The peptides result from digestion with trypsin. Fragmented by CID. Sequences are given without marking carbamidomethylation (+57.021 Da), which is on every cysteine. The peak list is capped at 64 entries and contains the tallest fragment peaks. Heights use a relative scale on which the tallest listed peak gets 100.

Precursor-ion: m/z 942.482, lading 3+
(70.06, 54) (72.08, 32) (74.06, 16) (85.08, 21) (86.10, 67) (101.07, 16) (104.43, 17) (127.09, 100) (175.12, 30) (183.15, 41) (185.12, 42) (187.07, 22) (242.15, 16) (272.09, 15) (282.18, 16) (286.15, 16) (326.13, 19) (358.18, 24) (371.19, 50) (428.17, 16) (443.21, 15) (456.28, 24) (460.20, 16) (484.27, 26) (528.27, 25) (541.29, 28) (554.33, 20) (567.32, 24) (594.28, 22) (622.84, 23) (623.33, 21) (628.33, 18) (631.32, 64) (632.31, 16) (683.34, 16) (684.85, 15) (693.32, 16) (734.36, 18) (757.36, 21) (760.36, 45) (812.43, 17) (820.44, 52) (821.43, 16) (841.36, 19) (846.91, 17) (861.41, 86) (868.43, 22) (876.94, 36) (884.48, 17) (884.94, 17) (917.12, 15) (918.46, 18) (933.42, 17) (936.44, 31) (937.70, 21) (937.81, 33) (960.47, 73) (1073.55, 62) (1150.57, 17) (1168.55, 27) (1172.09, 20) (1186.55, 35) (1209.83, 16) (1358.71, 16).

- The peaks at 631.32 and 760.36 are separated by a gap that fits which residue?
  A difference of 129.04 is observed; it matches glutamate (E), residue mass 129.04.

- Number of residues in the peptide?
  It contains 26 residues.

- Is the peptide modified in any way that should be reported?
  Yes, carbamylation on K17.

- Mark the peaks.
  y1 = 175.12, y5 = 631.32, y6 = 760.36, y7 = 861.41, y8 = 960.47, y9 = 1073.55, y10^2 = 622.84, y11 = 1358.71, y14^2 = 820.44, y15^2 = 884.48, b2 = 185.12, b3 = 242.15, b4 = 371.19, b5 = 484.27, b6 = 541.29, b7 = 628.33, b8 = 757.36, b12 = 1186.55, b17^2 = 876.94, y9-H2O^2 = 528.27, b12-H2O = 1168.55, b17-NH3^2 = 868.43, a5 = 456.28, GE internal = 187.07, PIA internal = 282.18, PIANK(+43.01) internal = 567.32, imm(P) = 70.06, imm(V) = 72.08, imm(L/I) = 86.10, imm(Q) = 101.07

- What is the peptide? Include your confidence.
  ALGEIGSEEATQPIANK(+43.01)LVTENENVR
ID confidence: 90%

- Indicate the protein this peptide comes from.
  HEAT repeat domain-containing protein (HFX_1018, I3R3C6), residues 311 to 336.